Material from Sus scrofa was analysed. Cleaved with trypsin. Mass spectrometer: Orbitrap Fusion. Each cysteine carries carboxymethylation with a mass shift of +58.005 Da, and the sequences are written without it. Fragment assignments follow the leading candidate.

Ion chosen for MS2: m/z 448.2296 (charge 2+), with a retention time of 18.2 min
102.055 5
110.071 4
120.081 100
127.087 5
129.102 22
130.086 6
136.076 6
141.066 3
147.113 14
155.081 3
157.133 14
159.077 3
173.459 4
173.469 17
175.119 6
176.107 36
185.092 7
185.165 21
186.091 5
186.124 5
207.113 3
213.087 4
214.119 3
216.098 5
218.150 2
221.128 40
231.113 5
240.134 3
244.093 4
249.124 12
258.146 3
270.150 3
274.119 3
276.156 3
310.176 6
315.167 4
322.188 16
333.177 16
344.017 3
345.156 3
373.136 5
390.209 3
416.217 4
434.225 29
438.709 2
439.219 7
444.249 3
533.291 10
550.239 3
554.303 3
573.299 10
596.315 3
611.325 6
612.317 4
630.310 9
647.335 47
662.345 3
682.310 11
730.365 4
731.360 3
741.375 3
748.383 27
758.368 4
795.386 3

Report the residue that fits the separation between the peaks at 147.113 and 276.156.
Here the gap is 129.043, a match for glutamate (E) with its residue mass of 129.043.

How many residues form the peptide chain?
Peptide length = 8 residues.

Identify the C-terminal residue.
Lysine, symbol K.

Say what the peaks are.
147.113 → y1+ +K
276.156 → y2+ +E
333.177 → y3+ +G
434.225 → y4+ +T
533.291 → y5+ +V
647.335 → y6+ +N
748.383 → y7+ +T
249.124 → b2+ +FT
129.102 → y1-H2O+
130.086 → y1-NH3+
258.146 → y2-H2O+
315.167 → y3-H2O+
416.217 → y4-H2O+
630.310 → y6-NH3+
730.365 → y7-H2O+
731.360 → y7-NH3+
231.113 → b2-H2O+
345.156 → b3-H2O+
221.128 → a2+
439.219 → parent-H2O++
141.066 → int(TG-H2O)
159.077 → int(TG)
186.124 → int(NV-CO)
214.119 → int(NV)
216.098 → int(TN)
102.055 → imm(E)
120.081 → imm(F)

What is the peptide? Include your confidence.
FTNVTGEK (99%)